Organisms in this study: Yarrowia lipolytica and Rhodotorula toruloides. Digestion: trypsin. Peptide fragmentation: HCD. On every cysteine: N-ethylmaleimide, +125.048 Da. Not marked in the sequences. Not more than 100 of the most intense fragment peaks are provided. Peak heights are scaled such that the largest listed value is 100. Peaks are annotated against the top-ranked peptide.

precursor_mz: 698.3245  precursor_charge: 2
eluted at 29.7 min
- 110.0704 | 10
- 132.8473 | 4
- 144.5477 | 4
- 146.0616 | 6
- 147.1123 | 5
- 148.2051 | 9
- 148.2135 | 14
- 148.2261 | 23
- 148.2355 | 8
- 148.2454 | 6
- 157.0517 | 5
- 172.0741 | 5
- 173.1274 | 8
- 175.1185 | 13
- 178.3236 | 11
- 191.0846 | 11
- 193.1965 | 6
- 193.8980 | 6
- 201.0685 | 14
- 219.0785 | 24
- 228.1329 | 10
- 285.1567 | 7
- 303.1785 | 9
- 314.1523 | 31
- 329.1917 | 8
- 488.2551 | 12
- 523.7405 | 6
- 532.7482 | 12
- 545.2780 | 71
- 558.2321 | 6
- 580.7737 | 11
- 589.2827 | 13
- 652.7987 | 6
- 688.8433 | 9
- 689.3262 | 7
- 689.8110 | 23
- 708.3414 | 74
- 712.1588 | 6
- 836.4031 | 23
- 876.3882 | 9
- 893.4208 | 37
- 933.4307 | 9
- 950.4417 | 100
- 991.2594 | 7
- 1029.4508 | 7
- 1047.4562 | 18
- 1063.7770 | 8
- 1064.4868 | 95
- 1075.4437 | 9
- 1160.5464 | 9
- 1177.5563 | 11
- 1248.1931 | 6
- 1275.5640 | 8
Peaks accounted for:
* 175.1185 = y1
* 303.1785 = y2
* 488.2551 = y4
* 545.2780 = y5
* 708.3414 = y6
* 836.4031 = y7
* 893.4208 = y8
* 950.4417 = y9
* 1064.4868 = y10
* 532.7482 = y10²⁺
* 1177.5563 = y11
* 589.2827 = y11²⁺
* 219.0785 = b2
* 876.3882 = y8-NH3
* 933.4307 = y9-NH3
* 1047.4562 = y10-NH3
* 1160.5464 = y11-NH3
* 580.7737 = y11-NH3²⁺
* 201.0685 = b2-H2O
* 314.1523 = b3-H2O
* 1075.4437 = b11-H2O
* 191.0846 = a2
* 689.3262 = parent-H2O²⁺
* 689.8110 = parent-NH3²⁺
* 228.1329 = int. LN
* 285.1567 = int. LNG
Putative IDs:
* MSLNGGQYGGQQR, probability 99%
Modified residues: none | Precursor mass error: -1.2 ppm | Share of listed intensity explained: 76% | Order taken from the database: M1-S2, G10-Q11